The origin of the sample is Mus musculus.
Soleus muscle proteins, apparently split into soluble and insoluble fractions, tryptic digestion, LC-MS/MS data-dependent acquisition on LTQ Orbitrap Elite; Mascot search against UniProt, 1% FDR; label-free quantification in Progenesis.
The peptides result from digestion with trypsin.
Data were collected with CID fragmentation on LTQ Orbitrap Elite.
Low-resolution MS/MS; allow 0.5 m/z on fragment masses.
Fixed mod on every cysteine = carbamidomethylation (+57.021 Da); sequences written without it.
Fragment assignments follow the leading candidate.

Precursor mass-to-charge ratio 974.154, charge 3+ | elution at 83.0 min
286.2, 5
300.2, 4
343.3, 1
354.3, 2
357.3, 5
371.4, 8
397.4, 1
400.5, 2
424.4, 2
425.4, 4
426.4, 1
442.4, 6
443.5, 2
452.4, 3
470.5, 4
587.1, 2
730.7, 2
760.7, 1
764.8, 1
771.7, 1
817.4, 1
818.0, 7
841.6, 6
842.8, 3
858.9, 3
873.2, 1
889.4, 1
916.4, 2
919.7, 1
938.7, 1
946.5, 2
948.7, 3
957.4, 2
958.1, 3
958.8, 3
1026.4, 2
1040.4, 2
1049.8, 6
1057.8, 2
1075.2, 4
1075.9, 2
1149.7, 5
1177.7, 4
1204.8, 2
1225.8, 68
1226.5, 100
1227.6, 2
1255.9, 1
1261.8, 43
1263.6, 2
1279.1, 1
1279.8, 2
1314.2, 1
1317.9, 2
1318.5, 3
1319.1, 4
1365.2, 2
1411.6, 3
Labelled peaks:
y9	1149.7
y15++	958.1
y17++	1075.2
y20++	1225.8
y22++	1317.9
b3	286.2
b5	470.5
b5-H2O	452.4
a4	371.4
a5	442.4
Peptide candidates:
1. VGEIAPGFAYSEYEKEYEKEQALIR via the M+1 peak, probability 0.65
2. VGEIAPGFAYSEYEKEYEKEQ[+0.9840]ALIR, probability 0.20
3. something unlisted, probability 0.15
From protein: Titin (Ttn, A2ASS6)